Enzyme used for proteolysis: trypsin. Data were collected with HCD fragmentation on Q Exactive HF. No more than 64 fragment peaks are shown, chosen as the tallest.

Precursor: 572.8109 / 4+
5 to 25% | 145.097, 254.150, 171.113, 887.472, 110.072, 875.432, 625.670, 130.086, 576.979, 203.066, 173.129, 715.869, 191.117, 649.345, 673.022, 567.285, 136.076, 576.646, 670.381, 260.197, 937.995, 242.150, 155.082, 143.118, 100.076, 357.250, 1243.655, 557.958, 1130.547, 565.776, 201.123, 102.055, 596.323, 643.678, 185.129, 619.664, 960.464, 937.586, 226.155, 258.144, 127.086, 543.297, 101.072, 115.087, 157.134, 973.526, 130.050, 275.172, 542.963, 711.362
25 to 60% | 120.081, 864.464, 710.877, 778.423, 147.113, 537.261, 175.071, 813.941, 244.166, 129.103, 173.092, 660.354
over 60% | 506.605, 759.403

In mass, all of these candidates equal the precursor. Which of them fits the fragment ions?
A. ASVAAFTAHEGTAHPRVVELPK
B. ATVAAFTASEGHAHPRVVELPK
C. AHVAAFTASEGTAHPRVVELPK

B

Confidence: 99%
Labelled peaks: [(102.055, "Imm-E"), (110.072, "Imm-H"), (120.081, "Imm-F"), (129.103, "y1-H2O"), (130.086, "y1-NH3"), (145.097, "a2"), (147.113, "y1"), (155.082, "b2-H2O"), (173.092, "b2"), (226.155, "y2-H2O"), (242.150, "int VAA"), (244.166, "y2"), (254.150, "b3-H2O"), (357.250, "y3"), (542.963, "y15^3+"), (543.297, "b6-H2O"), (576.646, "y16^3+"), (576.979, "y16^3+ iso1"), (625.670, "y17^3+"), (649.345, "y18^3+"), (670.381, "y12^2+"), (673.022, "y19^3+"), (778.423, "y14^2+"), (813.941, "y15^2+"), (864.464, "y16^2+"), (937.586, "y8"), (937.995, "y17^2+"), (973.526, "y18^2+")]